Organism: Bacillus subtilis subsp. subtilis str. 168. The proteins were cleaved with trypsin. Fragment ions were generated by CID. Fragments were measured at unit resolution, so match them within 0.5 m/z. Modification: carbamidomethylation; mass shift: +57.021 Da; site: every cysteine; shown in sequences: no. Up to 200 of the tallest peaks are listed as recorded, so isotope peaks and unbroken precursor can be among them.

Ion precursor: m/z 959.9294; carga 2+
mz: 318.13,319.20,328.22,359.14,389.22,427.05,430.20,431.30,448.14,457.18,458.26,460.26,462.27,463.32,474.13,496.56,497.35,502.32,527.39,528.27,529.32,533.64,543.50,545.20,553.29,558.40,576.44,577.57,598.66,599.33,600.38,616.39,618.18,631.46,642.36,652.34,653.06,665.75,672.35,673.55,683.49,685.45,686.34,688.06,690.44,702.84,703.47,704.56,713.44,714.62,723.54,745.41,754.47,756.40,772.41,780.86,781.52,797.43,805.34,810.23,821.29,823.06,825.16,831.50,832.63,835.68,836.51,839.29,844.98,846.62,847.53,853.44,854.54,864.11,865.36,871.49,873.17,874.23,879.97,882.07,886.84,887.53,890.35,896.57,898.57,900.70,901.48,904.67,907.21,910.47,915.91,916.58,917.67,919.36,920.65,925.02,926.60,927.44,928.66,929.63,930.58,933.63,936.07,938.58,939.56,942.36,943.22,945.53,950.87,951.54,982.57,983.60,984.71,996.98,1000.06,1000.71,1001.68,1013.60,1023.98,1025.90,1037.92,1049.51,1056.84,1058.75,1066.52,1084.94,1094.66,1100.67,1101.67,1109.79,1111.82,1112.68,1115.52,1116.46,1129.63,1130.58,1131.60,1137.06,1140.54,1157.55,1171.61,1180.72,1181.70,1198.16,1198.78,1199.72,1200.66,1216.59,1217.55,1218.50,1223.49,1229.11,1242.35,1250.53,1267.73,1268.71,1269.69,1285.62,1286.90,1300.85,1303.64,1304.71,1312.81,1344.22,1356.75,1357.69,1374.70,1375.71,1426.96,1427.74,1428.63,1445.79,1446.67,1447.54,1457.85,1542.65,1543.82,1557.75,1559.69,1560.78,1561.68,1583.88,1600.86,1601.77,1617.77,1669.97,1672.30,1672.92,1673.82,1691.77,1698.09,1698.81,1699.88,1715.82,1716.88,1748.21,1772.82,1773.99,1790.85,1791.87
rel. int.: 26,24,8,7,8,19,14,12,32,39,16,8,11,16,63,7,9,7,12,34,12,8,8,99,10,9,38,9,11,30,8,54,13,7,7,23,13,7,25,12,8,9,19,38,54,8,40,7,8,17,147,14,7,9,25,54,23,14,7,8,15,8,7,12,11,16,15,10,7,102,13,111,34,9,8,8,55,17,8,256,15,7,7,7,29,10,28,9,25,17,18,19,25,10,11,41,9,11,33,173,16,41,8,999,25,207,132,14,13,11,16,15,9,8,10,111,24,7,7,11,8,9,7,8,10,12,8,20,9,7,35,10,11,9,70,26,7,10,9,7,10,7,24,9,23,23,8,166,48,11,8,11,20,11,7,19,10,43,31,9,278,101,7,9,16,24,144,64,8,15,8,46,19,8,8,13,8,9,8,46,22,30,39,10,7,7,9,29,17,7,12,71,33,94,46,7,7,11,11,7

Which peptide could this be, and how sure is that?
[+43.0058]-LAMDAASSEFYNKEDGK
ID confidence: 0.85
Alternatives: something unlisted (0.15)

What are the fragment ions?
319.20: y3
448.14: y4
528.27: b5-NH3
529.32: b5-NH3 iso1
545.20: b5
576.44: y5
577.57: y5 iso1
616.39: b6
652.34: y11 2+
672.35: y6-H2O
688.06: y12 2+
690.44: y6
703.47: b7
704.56: b7 iso1
723.54: y13 2+
772.41: b8-H2O
780.86: y14 2+
846.62: y15 2+
853.44: y7
854.54: y7 iso1
882.07: y16 2+
901.48: b9-H2O
1000.71: y8
1001.68: y8 iso1
1129.63: y9
1130.58: y9 iso1
1216.59: y10
1217.55: y10 iso1
1285.62: y11-H2O
1303.64: y11
1304.71: y11 iso1
1357.69: y12-NH3
1374.70: y12
1375.71: y12 iso1
1445.79: y13
1446.67: y13 iso1
1560.78: y14
1561.68: y14 iso1
1583.88: b14-NH3
1600.86: b14
1601.77: b14 iso1
1698.81: b15-NH3
1699.88: b15-NH3 iso1
1715.82: b15
1716.88: b15 iso1

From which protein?
Enolase (eno, P37869), residues 239 to 255.